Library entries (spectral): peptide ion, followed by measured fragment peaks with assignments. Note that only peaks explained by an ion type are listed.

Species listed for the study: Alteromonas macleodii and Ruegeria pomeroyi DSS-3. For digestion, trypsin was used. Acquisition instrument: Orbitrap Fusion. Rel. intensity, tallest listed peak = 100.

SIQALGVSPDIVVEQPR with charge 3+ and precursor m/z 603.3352
173.13 | 39 <a2>
175.12 | 42 <y1>
201.12 | 44 <b2>
255.14 | 31 <y2-NH3>
272.17 | 89 <y2>
300.12 | 18 <int(SPD)>
326.17 | 17 <int(PDI)>
329.18 | 24 <b3>
382.21 | 13 <b4-H2O>
529.27 | 59 <y4>
628.34 | 100 <y5>
727.41 | 67 <y6>
840.50 | 17 <y7>
955.52 | 13 <y8>
Conf.: very strong

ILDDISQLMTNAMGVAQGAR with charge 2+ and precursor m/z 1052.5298
175.12 | 19 <y1>
183.11 | 4 <int(IS-H2O)>
199.18 | 30 <a2>
201.12 | 13 <int(IS)>
216.10 | 14 <int(SQ)>
227.17 | 35 <b2>
229.12 | 10 <int(LD)>
303.18 | 25 <y3>
311.17 | 13 <int(ISQ-H2O)>
316.15 | 9 <int(DIS)>
329.18 | 17 <int(ISQ)>
342.20 | 16 <b3>
344.14 | 50 <int(LDD)>
429.24 | 15 <a4>
431.17 | 8 <int(DDIS)>
431.23 | 19 <y4>
439.22 | 4 <b4-H2O>
442.27 | 10 <int(ISQL)>
457.23 | 78 <b4>
502.27 | 62 <y5>
542.32 | 23 <a5>
570.31 | 14 <b5>
601.34 | 7 <y6>
639.33 | 4 <b6-H2O>
657.34 | 4 <b6>
658.36 | 58 <y7>
767.39 | 10 <b7-H2O>
785.40 | 23 <b7>
789.40 | 33 <y8>
860.43 | 29 <y9>
974.48 | 35 <y10>
1075.53 | 84 <y11>
1188.55 | 9 <y12-H2O>
1206.57 | 100 <y12>
1315.65 | 8 <b12>
1319.65 | 61 <y13>
1430.69 | 9 <y14-NH3>
1447.71 | 28 <y14>
1534.74 | 83 <y15>
1647.83 | 8 <y16>
Conf.: very strong

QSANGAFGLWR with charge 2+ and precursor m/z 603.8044
158.09 | 17 <y1-NH3>
159.09 | 51 <imm W>
175.12 | 80 <y1>
198.09 | 46 <b2-H2O>
199.07 | 20 <b2-NH3>
216.10 | 27 <b2>
243.11 | 24 <int(ANG)>
269.12 | 34 <b3-H2O>
344.17 | 21 <y2-NH3>
361.20 | 29 <y2>
441.17 | 61 <b5-NH3>
457.25 | 80 <y3-NH3>
531.30 | 69 <y4>
594.80 | 74 <precursor-H2O++>
678.37 | 100 <y5>
749.41 | 31 <y6>
806.43 | 74 <y7>
920.47 | 53 <y8>
991.51 | 70 <y9>
1078.54 | 27 <y10>
Conf.: very strong

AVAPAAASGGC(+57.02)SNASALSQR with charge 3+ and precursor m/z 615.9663
157.13 | 5 <int(AL-CO)>
158.09 | 5 <y1-NH3>
159.08 | 6 <int(AS)>
169.10 | 28 <int(AP)>
171.11 | 69 <b2>
175.12 | 23 <y1>
185.13 | 6 <int(AL)>
202.08 | 9 <int(SN)>
216.10 | 6 <int(SQ)>
240.13 | 41 <int(APA)>
242.15 | 22 <b3>
286.15 | 6 <y2-NH3>
303.18 | 10 <y2>
311.17 | 35 <int(APAA)>
362.11 | 5 <int(C(+57.02)SN)>
373.18 | 6 <y3-NH3>
390.21 | 57 <y3>
398.20 | 7 <int(PAAAS)>
410.24 | 8 <b5>
481.28 | 15 <b6>
503.29 | 56 <y4>
552.31 | 16 <b7>
574.33 | 61 <y5>
661.36 | 100 <y6>
732.39 | 59 <y7>
802.87 | 5 <y17++>
829.42 | 6 <y8-NH3>
846.44 | 18 <y8>
933.47 | 21 <y9>
1207.55 | 9 <y12>
1294.58 | 11 <y13>
Conf.: very strong

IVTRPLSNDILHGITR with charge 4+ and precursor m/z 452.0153
158.09 | 5 <y1-NH3>
175.12 | 19 <y1>
183.15 | 6 <int(PL-CO)>
185.16 | 56 <a2>
195.09 | 7 <int(HG)>
201.12 | 5 <int(VT)>
211.14 | 3 <int(PL)>
213.16 | 11 <b2>
230.08 | 3 <int(ND)>
251.15 | 7 <int(LH)>
258.16 | 12 <y2-H2O>
259.14 | 8 <y2-NH3>
276.17 | 6 <y2>
292.17 | 67 <y5++>
308.17 | 6 <int(LHG)>
317.11 | 5 <int(SND)>
348.71 | 13 <y6++>
357.22 | 8 <int(VTR)>
389.25 | 6 <y3>
405.25 | 6 <y7++>
429.25 | 4 <y4-NH3>
446.27 | 94 <y4>
468.29 | 5 <int(TRPL)>
527.25 | 9 <int(PLSND)>
531.63 | 31 <y14+++>
531.97 | 35 <y14+++ isotope>
564.66 | 28 <y15+++>
566.30 | 5 <y5-NH3>
567.36 | 3 <b5>
583.33 | 100 <y5>
668.37 | 5 <y12++>
696.41 | 45 <y6>
809.50 | 4 <y7>
996.55 | 15 <b9>
1081.64 | 6 <a10>
1109.63 | 11 <b10>
Conf.: very strong